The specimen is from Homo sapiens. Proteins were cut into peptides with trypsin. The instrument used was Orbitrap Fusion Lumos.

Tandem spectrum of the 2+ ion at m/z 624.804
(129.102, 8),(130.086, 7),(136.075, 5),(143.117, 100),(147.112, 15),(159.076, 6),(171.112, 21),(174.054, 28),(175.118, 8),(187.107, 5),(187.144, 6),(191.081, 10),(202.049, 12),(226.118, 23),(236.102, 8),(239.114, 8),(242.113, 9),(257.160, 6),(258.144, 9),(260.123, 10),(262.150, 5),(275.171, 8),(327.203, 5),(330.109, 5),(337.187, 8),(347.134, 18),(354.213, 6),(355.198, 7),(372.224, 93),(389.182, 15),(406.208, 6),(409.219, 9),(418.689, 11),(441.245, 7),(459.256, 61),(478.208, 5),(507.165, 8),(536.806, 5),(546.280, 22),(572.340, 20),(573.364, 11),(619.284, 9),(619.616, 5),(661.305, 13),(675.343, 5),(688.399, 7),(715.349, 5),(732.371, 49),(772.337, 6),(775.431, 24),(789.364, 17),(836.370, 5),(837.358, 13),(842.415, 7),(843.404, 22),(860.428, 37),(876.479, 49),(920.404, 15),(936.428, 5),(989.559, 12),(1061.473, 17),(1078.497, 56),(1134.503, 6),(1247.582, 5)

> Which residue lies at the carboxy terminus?
K, lysine.

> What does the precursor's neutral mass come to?
First m/z − 1.00728, then × 2: 1247.593 Da.

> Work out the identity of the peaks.
y1+ 147.112; y2+ 275.171; y3+ 372.224; y4+ 459.256; y5+ 572.340; y6+ 732.371; y7+ 860.428; y8+ 1078.497; b2+ 171.112; b3+ 389.182; y1-H2O+ 129.102; y1-NH3+ 130.086; y2-H2O+ 257.160; y2-NH3+ 258.144; y3-H2O+ 354.213; y3-NH3+ 355.198; y4-H2O+ 441.245; y6-NH3+ 715.349; y7-H2O+ 842.415; y7-NH3+ 843.404; y8-NH3+ 1061.473; b6-H2O+ 772.337; a2+ 143.117; internal-PQ 226.118; internal-W[Dioxidation]Q 347.134; internal-W[Dioxidation]QC[Carbamidomethyl] 507.165

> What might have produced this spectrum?
GIW[Dioxidation]QC[Carbamidomethyl]LSPQK 0.90

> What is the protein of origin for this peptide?
RPE-retinal G protein-coupled receptor (RGR, P47804), residues 275 to 284.

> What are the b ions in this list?
b2 and b3.